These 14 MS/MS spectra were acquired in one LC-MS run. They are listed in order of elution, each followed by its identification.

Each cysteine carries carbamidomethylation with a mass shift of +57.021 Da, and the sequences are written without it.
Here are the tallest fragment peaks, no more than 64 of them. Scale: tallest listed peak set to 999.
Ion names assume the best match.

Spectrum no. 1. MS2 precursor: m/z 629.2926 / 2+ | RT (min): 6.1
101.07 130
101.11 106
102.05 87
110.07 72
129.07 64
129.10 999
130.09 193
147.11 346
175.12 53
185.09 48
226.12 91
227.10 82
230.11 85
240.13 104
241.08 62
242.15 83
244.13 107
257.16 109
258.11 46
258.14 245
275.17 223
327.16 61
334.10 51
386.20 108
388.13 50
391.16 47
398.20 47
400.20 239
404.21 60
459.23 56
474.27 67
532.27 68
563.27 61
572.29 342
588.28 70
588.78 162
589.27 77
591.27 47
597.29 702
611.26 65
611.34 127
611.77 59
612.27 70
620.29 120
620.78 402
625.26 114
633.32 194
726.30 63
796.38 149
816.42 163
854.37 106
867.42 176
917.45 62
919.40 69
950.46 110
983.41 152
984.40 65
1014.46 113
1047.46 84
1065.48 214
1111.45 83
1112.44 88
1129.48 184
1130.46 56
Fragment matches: 147.11 is y1; 275.17 is y2; 404.21 is y3; 532.27 is y4; 633.32 is y5; 796.38 is y6; 867.42 is y7; 1014.46 is y8; 1129.48 is y9; 244.13 is b2; 391.16 is b3; 625.26 is b5; 726.30 is b6; 854.37 is b7; 983.41 is b8; 129.10 is y1-H2O; 130.09 is y1-NH3; 257.16 is y2-H2O; 258.14 is y2-NH3; 386.20 is y3-H2O; 950.46 is y8-CH4SO; 1065.48 is y9-CH4SO; 1112.44 is y9-NH3; 226.12 is b2-H2O; 227.10 is b2-NH3; 398.20 is b4-CH4SO; 101.11 is a1; 597.29 is prec-CH4SO(2+); 620.29 is prec-H2O(2+); 620.78 is prec-NH3(2+); 230.11 is int TQ; 258.11 is int QE; 334.10 is int DM[+15.9949]A; 101.07 is immonium Q; 102.05 is immonium E
Likeliest peptide: KDM[+15.9949]AYTQEQK
Reliability: 99%
Modifications: oxidation on M3; Error: -0.0 ppm; Protein: coproporphyrinogen oxidase (AXG93_1615s1590, A0A176VWI0); Organism: Marchantia polymorpha; Measured neutral mass: 1256.571 Da; Stretches of unproven order: none

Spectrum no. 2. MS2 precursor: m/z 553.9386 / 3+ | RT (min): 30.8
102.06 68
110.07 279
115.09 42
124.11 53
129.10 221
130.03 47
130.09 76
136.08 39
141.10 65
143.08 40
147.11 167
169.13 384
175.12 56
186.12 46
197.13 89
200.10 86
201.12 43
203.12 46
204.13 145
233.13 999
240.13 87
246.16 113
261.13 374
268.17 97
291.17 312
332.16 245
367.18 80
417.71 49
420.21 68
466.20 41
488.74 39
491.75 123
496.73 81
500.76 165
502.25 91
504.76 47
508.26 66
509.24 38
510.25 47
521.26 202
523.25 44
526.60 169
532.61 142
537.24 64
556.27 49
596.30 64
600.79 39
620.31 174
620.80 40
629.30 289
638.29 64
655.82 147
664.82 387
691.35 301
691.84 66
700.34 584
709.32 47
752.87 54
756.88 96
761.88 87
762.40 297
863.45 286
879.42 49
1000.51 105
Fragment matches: 147.11 is y1; 204.13 is y2; 291.17 is y3; 420.21 is y4; 521.26 is y5; 762.40 is y8; 863.45 is y9; 1000.51 is y10; 500.76 is y10(2+); 600.79 is y12(2+); 629.30 is y13(2+); 664.82 is y14(2+); 700.34 is y15(2+); 756.88 is y16(2+); 261.13 is b2; 332.16 is b3; 620.80 is b13(2+); 129.10 is y1-H2O; 130.09 is y1-NH3; 186.12 is y2-H2O; 491.75 is y10-H2O(2+); 556.27 is y11-H2O(2+); 655.82 is y14-H2O(2+); 197.13 is b2-CH4SO; 268.17 is b3-CH4SO; 596.30 is b7-CH4SO; 233.13 is a2; 532.61 is prec-CH4SO(3+); 115.09 is int AA-CO; 143.08 is int AA; 200.10 is int AAG; 201.12 is int VT; 102.06 is immonium E; 110.07 is immonium H
Likeliest peptide: M[+15.9949]LAAGAEHTAAVTESGK
Reliability: 99%
Modifications: oxidation on M1; Error: +0.4 ppm; Protein: RCC1-like domain-containing protein (AXG93_4080s1070, A0A176VV40); Organism: Marchantia polymorpha; Measured neutral mass: 1658.794 Da; Stretches of unproven order: A6-E7, A10-V12

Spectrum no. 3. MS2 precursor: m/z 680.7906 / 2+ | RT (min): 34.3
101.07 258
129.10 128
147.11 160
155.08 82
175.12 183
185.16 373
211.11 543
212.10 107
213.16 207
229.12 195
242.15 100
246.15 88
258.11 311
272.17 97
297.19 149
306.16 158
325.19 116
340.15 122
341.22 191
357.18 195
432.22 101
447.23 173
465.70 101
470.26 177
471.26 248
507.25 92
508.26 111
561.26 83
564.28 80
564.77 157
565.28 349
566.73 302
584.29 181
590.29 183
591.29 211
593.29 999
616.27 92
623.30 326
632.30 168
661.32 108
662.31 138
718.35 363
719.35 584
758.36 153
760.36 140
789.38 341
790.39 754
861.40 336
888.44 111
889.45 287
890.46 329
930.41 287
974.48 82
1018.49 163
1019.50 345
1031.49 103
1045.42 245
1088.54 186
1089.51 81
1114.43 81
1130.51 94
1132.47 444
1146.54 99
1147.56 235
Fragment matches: 147.11 is y1; 447.23 is y4; 584.29 is y5; 758.36 is y7; 930.41 is y9; 465.70 is y9(2+); 1045.42 is y10; 1132.47 is y11; 566.73 is y11(2+); 616.27 is y12(2+); 229.12 is b2; 129.10 is y1-H2O; 211.11 is b2-H2O
Likeliest peptide: [+42.0106]-SVSDGDSSHGGWK
Reliability: 99%
Modifications: acetylation on the N-terminus; Error: -1.8 ppm; Measured neutral mass: 1359.567 Da; Stretches of unproven order: G5-D6, G10-W12
Probable second peptide in the scan: VIQEVAGAGSSSPR/2 at m/z 679.36, with 175.12 is y1; 213.16 is b2; 272.17 is y2; 341.22 is b3; 590.29 is y6; 661.32 is y7; 718.35 is y8; 789.38 is y9

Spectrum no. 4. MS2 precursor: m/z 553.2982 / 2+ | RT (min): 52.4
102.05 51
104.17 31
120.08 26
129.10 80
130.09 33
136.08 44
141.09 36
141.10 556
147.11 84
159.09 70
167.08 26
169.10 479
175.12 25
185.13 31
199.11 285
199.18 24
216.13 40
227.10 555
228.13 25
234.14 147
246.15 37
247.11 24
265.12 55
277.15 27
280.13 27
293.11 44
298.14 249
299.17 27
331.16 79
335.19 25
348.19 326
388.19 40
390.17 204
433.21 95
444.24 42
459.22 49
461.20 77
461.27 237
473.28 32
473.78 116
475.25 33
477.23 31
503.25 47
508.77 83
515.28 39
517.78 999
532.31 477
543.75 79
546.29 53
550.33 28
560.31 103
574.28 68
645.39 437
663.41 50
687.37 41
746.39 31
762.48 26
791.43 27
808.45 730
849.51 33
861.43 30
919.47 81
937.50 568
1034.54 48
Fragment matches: 147.11 is y1; 234.14 is y2; 348.19 is y3; 461.27 is y4; 532.31 is y5; 645.39 is y6; 808.45 is y7; 937.50 is y8; 517.78 is y9(2+); 169.10 is b2; 298.14 is b3; 461.20 is b4; 574.28 is b5; 129.10 is y1-H2O; 130.09 is y1-NH3; 216.13 is y2-H2O; 331.16 is y3-NH3; 444.24 is y4-NH3; 515.28 is y5-NH3; 791.43 is y7-NH3; 508.77 is y9-H2O(2+); 280.13 is b3-H2O; 141.10 is a2; 433.21 is a4; 546.29 is a5; 185.13 is int LA; 199.11 is int PE-CO; 227.10 is int PE; 228.13 is int LN; 265.12 is int EY-CO; 277.15 is int YL; 293.11 is int EY; 299.17 is int ALN; 390.17 is int PEY; 477.23 is int EYLA; 503.25 is int PEYL; 687.37 is int PEYLAL; 102.05 is immonium E; 136.08 is immonium Y
Likeliest peptide: APEYLALNSK
Reliability: 99%
Modifications: none; Error: +0.3 ppm; Protein: DJ-1/PfpI domain-containing protein (AXG93_115s1600, A0A176W651); Organism: Marchantia polymorpha; Measured neutral mass: 1104.582 Da; Stretches of unproven order: none

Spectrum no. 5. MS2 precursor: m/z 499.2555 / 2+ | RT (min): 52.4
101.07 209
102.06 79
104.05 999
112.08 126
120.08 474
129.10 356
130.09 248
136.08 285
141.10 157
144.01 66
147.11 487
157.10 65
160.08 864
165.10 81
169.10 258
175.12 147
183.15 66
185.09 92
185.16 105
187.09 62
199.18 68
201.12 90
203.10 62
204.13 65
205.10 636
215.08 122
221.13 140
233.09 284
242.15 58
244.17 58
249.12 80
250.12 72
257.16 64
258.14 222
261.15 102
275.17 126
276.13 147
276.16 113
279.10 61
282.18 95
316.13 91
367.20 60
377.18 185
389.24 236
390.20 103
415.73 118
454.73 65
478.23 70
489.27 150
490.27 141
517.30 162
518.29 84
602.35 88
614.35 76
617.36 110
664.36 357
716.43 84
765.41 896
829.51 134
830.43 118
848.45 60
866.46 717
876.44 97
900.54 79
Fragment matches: 147.11 is y1; 389.24 is y3; 517.30 is y4; 664.36 is y5; 765.41 is y6; 866.46 is y7; 233.09 is b2; 129.10 is y1-H2O; 130.09 is y1-NH3; 258.14 is y2-H2O; 848.45 is y7-H2O; 215.08 is b2-H2O; 316.13 is b3-H2O; 205.10 is a2; 185.09 is int TT-H2O; 203.10 is int TT; 221.13 is int TF-CO; 242.15 is int QL; 249.12 is int TF; 377.18 is int TFQ; 478.23 is int TTFQ; 490.27 is int TFQL; 101.07 is immonium Q; 102.06 is immonium E; 104.05 is immonium M; 120.08 is immonium F
Likeliest peptide: MTTFQLEK
Reliability: 99%
Modifications: none; Error: +1.4 ppm; Protein: Geranylgeranyl transferase type-2 subunit beta (AXG93_613s1110, A0A176VKL8); Organism: Marchantia polymorpha; Measured neutral mass: 996.496 Da; Stretches of unproven order: L6-E7

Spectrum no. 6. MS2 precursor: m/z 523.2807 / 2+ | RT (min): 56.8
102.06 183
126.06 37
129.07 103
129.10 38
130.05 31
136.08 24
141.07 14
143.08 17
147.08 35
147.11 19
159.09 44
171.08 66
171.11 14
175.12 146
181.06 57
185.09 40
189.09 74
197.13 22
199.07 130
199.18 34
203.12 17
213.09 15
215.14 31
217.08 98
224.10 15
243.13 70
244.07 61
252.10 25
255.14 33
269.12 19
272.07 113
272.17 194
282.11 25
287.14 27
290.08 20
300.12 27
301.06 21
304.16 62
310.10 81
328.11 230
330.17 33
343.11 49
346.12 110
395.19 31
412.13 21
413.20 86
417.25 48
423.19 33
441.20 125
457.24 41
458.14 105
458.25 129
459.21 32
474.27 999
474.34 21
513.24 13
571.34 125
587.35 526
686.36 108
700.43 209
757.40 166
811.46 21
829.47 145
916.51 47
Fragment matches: 175.12 is y1; 304.16 is y2; 417.25 is y3; 474.27 is y4; 587.35 is y5; 700.43 is y6; 829.47 is y7; 916.51 is y8; 217.08 is b2; 346.12 is b3; 459.21 is b4; 287.14 is y2-NH3; 457.24 is y4-NH3; 199.07 is b2-H2O; 328.11 is b3-H2O; 441.20 is b4-H2O; 102.06 is a1; 189.09 is a2; 171.11 is int IG; 215.14 is int EL-CO; 243.13 is int EL; 330.17 is int SEL
Likeliest peptide: ESELIGLER
Reliability: 99%
Modifications: none; Error: +1.6 ppm; Protein: Uncharacterized protein (AXG93_4751s1330, A0A176VHF4); Organism: Marchantia polymorpha; Measured neutral mass: 1044.547 Da; Stretches of unproven order: none

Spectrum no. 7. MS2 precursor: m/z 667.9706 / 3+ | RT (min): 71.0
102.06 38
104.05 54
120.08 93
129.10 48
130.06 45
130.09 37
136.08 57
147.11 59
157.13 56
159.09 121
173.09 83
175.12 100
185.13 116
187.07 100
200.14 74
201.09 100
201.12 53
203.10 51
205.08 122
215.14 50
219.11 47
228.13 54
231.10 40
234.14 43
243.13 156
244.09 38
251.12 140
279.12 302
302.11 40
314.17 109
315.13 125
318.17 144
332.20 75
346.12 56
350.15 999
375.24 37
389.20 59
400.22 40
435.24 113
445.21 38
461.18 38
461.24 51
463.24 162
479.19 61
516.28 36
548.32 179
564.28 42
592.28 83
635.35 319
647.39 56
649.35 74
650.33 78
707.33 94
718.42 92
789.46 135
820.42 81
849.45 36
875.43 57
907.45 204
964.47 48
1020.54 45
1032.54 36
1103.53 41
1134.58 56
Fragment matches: 175.12 is y1; 375.24 is y3; 635.35 is y5; 849.45 is y7; 964.47 is y8; 461.18 is b5; 104.05 is immonium M; 120.08 is immonium F; 136.08 is immonium Y
Likeliest peptide: MSGNASTFGGQDDVPYVTR
Reliability: 90%
Modifications: none; Error: +0.1 ppm; Protein: J domain-containing protein (AXG93_2189s1230, A0A176WQV3); Organism: Marchantia polymorpha; Measured neutral mass: 2000.890 Da; Stretches of unproven order: M1-A5, S6-Q11, D13-V14, P15-Y16, V17-T18

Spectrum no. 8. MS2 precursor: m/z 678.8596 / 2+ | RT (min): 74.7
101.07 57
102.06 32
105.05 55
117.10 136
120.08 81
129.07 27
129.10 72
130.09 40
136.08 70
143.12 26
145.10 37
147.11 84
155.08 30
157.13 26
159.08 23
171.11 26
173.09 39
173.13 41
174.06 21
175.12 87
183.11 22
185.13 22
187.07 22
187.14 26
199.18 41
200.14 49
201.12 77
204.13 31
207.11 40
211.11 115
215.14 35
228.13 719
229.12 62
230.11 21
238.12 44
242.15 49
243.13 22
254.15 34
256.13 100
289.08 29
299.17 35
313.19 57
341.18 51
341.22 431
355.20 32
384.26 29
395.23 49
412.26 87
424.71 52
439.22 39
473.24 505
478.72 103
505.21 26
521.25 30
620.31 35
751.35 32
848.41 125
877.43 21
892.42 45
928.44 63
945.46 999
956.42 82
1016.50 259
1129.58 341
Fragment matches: 175.12 is y1; 521.25 is y4; 620.31 is y5; 751.35 is y6; 848.41 is y7; 424.71 is y7(2+); 945.46 is y8; 473.24 is y8(2+); 1016.50 is y9; 1129.58 is y10; 228.13 is b2; 341.22 is b3; 412.26 is b4; 928.44 is y8-NH3; 211.11 is b2-NH3; 395.23 is b4-NH3; 200.14 is a2; 384.26 is a4; 157.13 is int LA-CO; 185.13 is int LA; 242.15 is int QL; 313.19 is int QLA; 101.07 is immonium Q
Likeliest peptide: VQLAPPMVSQMR
Reliability: 99%
Modifications: none; Error: -0.5 ppm; Protein: Ig-like domain-containing protein (MARPO_0023s0068, A0A2R6XCJ3); Organism: Marchantia polymorpha; Measured neutral mass: 1355.705 Da; Stretches of unproven order: V1-Q2, S9-M11

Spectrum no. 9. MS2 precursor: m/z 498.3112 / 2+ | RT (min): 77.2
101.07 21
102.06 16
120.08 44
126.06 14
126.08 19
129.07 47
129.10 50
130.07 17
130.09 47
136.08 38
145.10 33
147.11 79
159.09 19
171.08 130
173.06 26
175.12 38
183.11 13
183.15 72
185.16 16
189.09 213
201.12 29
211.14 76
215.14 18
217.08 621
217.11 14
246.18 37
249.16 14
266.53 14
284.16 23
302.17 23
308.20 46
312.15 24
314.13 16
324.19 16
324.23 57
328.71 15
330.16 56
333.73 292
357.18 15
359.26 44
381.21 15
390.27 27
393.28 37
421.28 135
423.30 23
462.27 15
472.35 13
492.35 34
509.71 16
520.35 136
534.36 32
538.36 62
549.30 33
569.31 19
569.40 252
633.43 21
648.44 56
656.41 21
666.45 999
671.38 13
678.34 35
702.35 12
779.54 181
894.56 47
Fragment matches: 147.11 is y1; 246.18 is y2; 359.26 is y3; 472.35 is y4; 569.40 is y5; 666.45 is y6; 333.73 is y6(2+); 779.54 is y7; 390.27 is y7(2+); 894.56 is y8; 217.08 is b2; 330.16 is b3; 129.10 is y1-H2O; 130.09 is y1-NH3; 312.15 is b3-H2O; 189.09 is a2; 302.17 is a3; 183.15 is int LP-CO; 211.14 is int LP; 308.20 is int LPP; 324.23 is int PLL; 421.28 is int LPPL; 423.30 is int PLLV; 520.35 is int PPLLV
Likeliest peptide: TDLPPLLVK
Reliability: 99%
Modifications: none; Error: +1.6 ppm; Protein: RNA cytidine acetyltransferase (MARPO_0031s0153, A0A2R6X7W2); Organism: Marchantia polymorpha; Measured neutral mass: 994.608 Da; Stretches of unproven order: none

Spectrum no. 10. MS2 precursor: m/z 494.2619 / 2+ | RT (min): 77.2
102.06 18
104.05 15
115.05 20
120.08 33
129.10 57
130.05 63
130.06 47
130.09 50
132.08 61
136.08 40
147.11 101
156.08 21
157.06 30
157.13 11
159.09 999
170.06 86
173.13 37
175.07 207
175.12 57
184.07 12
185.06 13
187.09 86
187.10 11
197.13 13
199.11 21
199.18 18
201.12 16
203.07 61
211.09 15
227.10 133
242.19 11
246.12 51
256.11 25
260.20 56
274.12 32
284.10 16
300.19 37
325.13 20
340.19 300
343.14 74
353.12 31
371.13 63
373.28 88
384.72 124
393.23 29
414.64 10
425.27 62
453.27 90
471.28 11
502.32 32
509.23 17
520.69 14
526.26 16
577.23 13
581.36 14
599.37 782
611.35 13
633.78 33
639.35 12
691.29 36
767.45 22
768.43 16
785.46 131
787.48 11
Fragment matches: 147.11 is y1; 260.20 is y2; 373.28 is y3; 502.32 is y4; 599.37 is y5; 300.19 is y5(2+); 785.46 is y6; 393.23 is y6(2+); 203.07 is b2; 129.10 is y1-H2O; 130.09 is y1-NH3; 242.19 is y2-H2O; 581.36 is y5-H2O; 767.45 is y6-H2O; 768.43 is y6-NH3; 384.72 is y6-NH3(2+); 185.06 is b2-H2O; 371.13 is b3-H2O; 175.07 is a2; 199.11 is int PE-CO; 227.10 is int PE; 246.12 is int SW-CO; 256.11 is int SW-H2O; 274.12 is int SW; 340.19 is int PEL; 453.27 is int PELI; 526.26 is int WPEL; 102.06 is immonium E; 159.09 is immonium W
Likeliest peptide: DSWPELIK
Reliability: 99%
Modifications: none; Error: +2.0 ppm; Measured neutral mass: 986.509 Da; Stretches of unproven order: D1-S2

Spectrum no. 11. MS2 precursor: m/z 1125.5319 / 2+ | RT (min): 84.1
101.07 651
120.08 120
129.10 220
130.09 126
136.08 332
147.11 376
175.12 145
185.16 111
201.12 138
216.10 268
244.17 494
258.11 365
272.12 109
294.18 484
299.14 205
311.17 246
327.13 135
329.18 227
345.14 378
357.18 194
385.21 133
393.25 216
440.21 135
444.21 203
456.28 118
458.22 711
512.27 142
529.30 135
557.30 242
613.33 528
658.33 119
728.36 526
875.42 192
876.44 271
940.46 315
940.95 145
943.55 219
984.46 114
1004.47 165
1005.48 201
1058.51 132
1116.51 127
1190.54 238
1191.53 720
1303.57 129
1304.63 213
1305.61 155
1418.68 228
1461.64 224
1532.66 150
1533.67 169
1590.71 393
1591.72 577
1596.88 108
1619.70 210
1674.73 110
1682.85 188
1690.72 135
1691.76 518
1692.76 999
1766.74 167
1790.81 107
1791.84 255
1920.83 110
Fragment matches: 147.11 is y1; 984.46 is y8; 1303.57 is y11; 1461.64 is y13; 1532.66 is y14; 1619.70 is y15; 385.21 is b4; 129.10 is y1-H2O; 130.09 is y1-NH3; 613.33 is b6-H2O; 185.16 is a2; 1116.51 is prec-H2O(2+); 120.08 is immonium F; 136.08 is immonium Y; 1533.67 is y14 13C
Likeliest peptide: IVDGVFSAGTGDFTESDIYEK
Reliability: 90%
Modifications: none; Error: +5.2 ppm; Protein: Uncharacterized protein (AXG93_1712s1150, A0A176VYW6); Organism: Marchantia polymorpha; Measured neutral mass: 2249.049 Da; Stretches of unproven order: I1-G4, V5-F6, G9-T10, G11-F13, T14-E20

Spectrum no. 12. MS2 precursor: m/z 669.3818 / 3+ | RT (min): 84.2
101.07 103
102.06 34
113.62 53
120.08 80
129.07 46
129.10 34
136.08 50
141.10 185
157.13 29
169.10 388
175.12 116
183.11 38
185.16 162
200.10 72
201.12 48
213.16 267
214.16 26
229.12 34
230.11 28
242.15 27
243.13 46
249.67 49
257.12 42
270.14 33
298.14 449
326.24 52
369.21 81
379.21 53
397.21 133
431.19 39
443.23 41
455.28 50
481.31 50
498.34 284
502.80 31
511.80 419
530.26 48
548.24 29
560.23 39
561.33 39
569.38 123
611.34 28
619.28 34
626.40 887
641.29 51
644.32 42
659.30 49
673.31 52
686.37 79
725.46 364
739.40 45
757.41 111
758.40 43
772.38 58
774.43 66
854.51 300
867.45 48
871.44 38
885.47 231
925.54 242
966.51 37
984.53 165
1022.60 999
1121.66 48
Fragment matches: 175.12 is y1; 498.34 is y4; 249.67 is y4(2+); 569.38 is y5; 626.40 is y6; 725.46 is y7; 854.51 is y8; 925.54 is y9; 1022.60 is y10; 511.80 is y10(2+); 1121.66 is y11; 561.33 is y11(2+); 213.16 is b2; 326.24 is b3; 455.28 is b4; 686.37 is b7; 757.41 is b8; 885.47 is b9; 984.53 is b10; 481.31 is y4-NH3; 502.80 is y10-H2O(2+); 611.34 is b6-H2O; 739.40 is b8-H2O; 867.45 is b9-H2O; 966.51 is b10-H2O; 185.16 is a2; 129.07 is int GA; 141.10 is int PA-CO; 169.10 is int PA; 200.10 is int AQ; 201.12 is int EV-CO; 229.12 is int EV; 243.13 is int IE; 257.12 is int GAQ; 298.14 is int PAE; 397.21 is int VPAE; 101.07 is immonium Q; 102.06 is immonium E
Likeliest peptide: VLIESSGAQVPAEVGAPLLR
Reliability: 99%
Modifications: none; Error: +1.4 ppm; Protein: Probable glucan 1,3-alpha-glucosidase (AXG93_2139s1020, A0A176WKH6); Organism: Marchantia polymorpha; Measured neutral mass: 2005.124 Da; Stretches of unproven order: V1-L2, S5-G7, P17-L19

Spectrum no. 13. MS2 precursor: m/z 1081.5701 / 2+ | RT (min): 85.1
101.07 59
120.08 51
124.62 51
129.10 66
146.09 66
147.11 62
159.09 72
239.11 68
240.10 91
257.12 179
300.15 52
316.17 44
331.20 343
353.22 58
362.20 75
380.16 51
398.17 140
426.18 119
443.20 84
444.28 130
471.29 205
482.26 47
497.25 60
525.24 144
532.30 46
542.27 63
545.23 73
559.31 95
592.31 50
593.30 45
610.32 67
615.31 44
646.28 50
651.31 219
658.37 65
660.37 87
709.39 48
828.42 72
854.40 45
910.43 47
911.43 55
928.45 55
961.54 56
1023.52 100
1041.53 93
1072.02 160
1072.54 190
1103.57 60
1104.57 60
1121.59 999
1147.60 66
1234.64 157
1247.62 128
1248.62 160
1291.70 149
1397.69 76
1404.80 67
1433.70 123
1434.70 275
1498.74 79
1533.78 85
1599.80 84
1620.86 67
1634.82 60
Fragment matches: 147.11 is y1; 471.29 is y4; 828.42 is y8; 1121.59 is y11; 1291.70 is y13; 1620.86 is y16; 257.12 is b2; 443.20 is b3; 542.27 is b4; 928.45 is b8; 1041.53 is b9; 129.10 is y1-H2O; 1103.57 is y11-H2O; 1104.57 is y11-NH3; 239.11 is b2-H2O; 240.10 is b2-NH3; 426.18 is b3-NH3; 525.24 is b4-NH3; 854.40 is b7-NH3; 910.43 is b8-H2O; 911.43 is b8-NH3; 1023.52 is b9-H2O; 101.07 is a1; 300.15 is int ELG; 398.17 is int NADP; 159.09 is immonium W
Likeliest peptide: QQWVSELGLPPVGNADPVQK
Reliability: 99%
Modifications: none; Error: +4.1 ppm; Protein: GIY-YIG domain-containing protein (AXG93_4295s1590, A0A176WC33); Organism: Marchantia polymorpha; Measured neutral mass: 2161.126 Da; Stretches of unproven order: S5-L7, P10-V12, G13-D16, P17-Q19

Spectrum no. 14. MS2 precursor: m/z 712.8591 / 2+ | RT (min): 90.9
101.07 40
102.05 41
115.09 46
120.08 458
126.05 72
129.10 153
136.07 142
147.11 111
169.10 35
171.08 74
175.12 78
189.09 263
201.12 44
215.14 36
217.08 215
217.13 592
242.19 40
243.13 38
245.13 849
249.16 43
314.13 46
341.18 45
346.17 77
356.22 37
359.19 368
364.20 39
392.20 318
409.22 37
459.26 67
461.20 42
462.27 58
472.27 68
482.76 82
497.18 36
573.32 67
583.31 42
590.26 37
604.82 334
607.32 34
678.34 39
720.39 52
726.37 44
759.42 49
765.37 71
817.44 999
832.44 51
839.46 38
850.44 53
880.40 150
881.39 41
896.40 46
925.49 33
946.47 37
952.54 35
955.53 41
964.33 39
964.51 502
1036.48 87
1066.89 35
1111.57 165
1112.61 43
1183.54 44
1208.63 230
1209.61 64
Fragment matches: 147.11 is y1; 359.19 is y3; 472.27 is y4; 573.32 is y5; 720.39 is y6; 817.44 is y7; 409.22 is y7(2+); 964.51 is y8; 482.76 is y8(2+); 1111.57 is y9; 1208.63 is y10; 604.82 is y10(2+); 217.08 is b2; 314.13 is b3; 461.20 is b4; 129.10 is y1-H2O; 341.18 is y3-H2O; 590.26 is b5-H2O; 189.09 is a2; 215.14 is int TL; 217.13 is int PF-CO; 245.13 is int PF; 346.17 is int PFT; 392.20 is int PFF; 459.26 is int PFTL; 102.05 is immonium E; 120.08 is immonium F
Likeliest peptide: SEPFFPFTLPDK
Reliability: 99%
Modifications: none; Error: +0.9 ppm; Measured neutral mass: 1423.704 Da; Stretches of unproven order: S1-E2, P10-D11

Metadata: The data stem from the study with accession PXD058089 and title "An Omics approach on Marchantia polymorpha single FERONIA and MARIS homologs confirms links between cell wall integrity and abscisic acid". The biological source of the sample is Marchantia polymorpha. Experimental condition: run type: fraction series; material: thallus with rhizoids; pooled conditions: Tak-1, Tak-2, Mpfer-1, Mpmri-1; extract: strong cation exchange fractionation; fraction: SCX fraction 5. Enzymatic digestion was performed using trypsin. Note that the data were acquired on Q Exactive Plus with HCD fragmentation.